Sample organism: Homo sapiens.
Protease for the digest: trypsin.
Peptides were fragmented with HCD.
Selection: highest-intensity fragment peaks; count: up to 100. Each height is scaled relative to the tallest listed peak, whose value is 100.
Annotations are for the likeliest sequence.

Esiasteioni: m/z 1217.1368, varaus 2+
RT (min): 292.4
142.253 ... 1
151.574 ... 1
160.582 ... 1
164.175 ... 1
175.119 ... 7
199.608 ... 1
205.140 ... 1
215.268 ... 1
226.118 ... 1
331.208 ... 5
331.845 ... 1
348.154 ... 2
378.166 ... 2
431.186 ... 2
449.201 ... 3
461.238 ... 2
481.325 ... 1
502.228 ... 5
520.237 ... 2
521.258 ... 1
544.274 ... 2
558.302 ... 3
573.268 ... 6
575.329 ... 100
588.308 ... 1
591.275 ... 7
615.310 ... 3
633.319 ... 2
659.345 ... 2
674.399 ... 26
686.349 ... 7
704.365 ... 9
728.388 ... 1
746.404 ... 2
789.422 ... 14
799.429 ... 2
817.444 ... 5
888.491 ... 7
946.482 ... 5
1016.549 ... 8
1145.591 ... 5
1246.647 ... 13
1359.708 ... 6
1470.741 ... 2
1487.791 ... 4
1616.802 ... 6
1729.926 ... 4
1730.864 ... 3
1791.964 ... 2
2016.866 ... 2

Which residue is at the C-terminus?
R (arginine).

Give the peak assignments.
y1: 175.12
b3-H2O: 226.12
y3: 331.21
int. FEA: 348.15
int. TFE: 378.17
int. ATFE: 449.20
int. FEAL: 461.24
b5-H2O: 502.23
b5: 520.24
y5-NH3: 558.30
b6-H2O: 573.27
y5: 575.33
b6: 591.28
y11-NH3(2+): 615.31
y6: 674.40
b7-H2O: 686.35
b7: 704.37
y7: 789.42
b8-H2O: 799.43
b8: 817.44
y8: 888.49
b9: 946.48
y9: 1016.55
y10: 1145.59
y11: 1246.65
y12: 1359.71
y13-NH3: 1470.74
y13: 1487.79
y14: 1616.80
y15: 1729.93

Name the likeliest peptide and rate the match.
AATFEALLEQLTEQVDVPFGVR
Reliability: 99%

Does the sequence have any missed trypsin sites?
There are none.

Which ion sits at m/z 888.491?
Ion: y8. m/z: 888.491. Corresponds to the last 8 residues (VDVPFGVR), charge 1+.

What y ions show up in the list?
y1, y3, y5, y6, y7, y8, y9, y10, y11, y12, y13, y14 and y15.